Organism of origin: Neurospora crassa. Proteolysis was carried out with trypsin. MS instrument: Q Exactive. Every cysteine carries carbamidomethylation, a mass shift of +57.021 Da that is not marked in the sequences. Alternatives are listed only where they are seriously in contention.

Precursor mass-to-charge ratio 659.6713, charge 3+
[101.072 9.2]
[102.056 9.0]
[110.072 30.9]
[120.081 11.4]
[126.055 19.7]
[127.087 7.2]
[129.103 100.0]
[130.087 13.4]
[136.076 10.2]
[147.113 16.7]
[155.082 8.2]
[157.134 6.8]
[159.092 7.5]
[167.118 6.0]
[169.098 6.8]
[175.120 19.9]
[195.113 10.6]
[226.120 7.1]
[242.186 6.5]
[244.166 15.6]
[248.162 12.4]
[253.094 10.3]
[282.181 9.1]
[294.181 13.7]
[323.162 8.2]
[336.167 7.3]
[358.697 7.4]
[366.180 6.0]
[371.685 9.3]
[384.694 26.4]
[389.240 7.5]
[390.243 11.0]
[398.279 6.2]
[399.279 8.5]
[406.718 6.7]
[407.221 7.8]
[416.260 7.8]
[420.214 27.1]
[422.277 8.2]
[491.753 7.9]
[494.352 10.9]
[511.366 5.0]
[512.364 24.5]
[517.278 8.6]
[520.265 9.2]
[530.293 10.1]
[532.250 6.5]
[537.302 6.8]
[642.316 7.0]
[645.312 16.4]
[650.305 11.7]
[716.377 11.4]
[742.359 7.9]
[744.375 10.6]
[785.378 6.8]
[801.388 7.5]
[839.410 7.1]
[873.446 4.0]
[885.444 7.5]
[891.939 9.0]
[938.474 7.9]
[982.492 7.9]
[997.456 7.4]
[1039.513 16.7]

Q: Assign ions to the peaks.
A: y1 +K 147.113, y2 +F 294.181, y3 +K 422.277, y4 +D 537.302, y7 +SNF 885.444, y8 +P 982.492, y8^2+ 491.753, y9 +G 1039.513, y9^2+ 520.265, y17^2+ 891.939, b2 +PP 195.113, b5 +PPQ 517.278, b8^2+ +HGG 384.694, b9 +A 839.410, b9^2+ 420.214, b10 +V 938.474, y1-18 129.103, y1-17 130.087, a2 167.118, imm Q 101.072, imm H 110.072, imm F 120.081

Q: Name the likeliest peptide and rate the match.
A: PPPPQHGGAVGPSNFDKFK - high, 99%